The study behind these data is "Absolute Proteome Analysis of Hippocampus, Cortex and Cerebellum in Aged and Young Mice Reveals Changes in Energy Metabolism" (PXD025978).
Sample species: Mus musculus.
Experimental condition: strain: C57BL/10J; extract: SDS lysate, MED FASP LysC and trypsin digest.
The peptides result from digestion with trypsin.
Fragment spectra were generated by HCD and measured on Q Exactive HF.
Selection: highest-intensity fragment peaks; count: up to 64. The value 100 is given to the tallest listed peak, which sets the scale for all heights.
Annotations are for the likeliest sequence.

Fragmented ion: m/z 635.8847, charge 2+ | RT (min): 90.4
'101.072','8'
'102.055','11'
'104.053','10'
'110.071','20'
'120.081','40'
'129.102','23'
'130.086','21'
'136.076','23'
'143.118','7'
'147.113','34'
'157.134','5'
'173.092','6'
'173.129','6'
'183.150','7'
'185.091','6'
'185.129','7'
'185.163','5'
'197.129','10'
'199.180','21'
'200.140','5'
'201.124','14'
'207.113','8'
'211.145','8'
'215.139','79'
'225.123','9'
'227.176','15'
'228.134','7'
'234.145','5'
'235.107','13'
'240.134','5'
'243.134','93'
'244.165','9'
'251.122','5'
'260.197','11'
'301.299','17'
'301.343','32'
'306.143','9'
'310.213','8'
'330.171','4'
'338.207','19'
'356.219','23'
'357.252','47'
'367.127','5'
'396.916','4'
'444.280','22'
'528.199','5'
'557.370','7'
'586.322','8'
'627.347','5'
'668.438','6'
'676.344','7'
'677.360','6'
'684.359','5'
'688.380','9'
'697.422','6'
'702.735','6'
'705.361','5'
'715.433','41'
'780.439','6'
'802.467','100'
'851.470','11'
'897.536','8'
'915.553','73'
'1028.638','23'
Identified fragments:
147.113 → y1 +K
260.197 → y2 +I
357.252 → y3 +P
444.280 → y4 +S
557.370 → y5 +L
715.433 → y7 +GT
802.467 → y8 +S
915.553 → y9 +L
1028.638 → y10 +I
243.134 → b2 +EL
356.219 → b3 +I
129.102 → y1-H2O
130.086 → y1-NH3
697.422 → y7-H2O
897.536 → y9-H2O
225.123 → b2-H2O
338.207 → b3-H2O
102.055 → a1
215.139 → a2
173.129 → internal LS-CO
183.150 → internal PI-CO
185.091 → internal SP
199.180 → internal LI-CO
201.124 → internal LS
211.145 → internal PI
227.176 → internal LI
Candidates, best first: {"ELILSGTLSPIK": "high, 99%"}
Molecular formula: C58H103N13O18
Monoisotopic mass: 1269.7544 Da
Precursor mass error: +0.3 ppm
Share of listed intensity explained: 67%
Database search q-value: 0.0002
Neutral mass: 1269.755 Da
Order taken from the database: E1-L2, G6-T7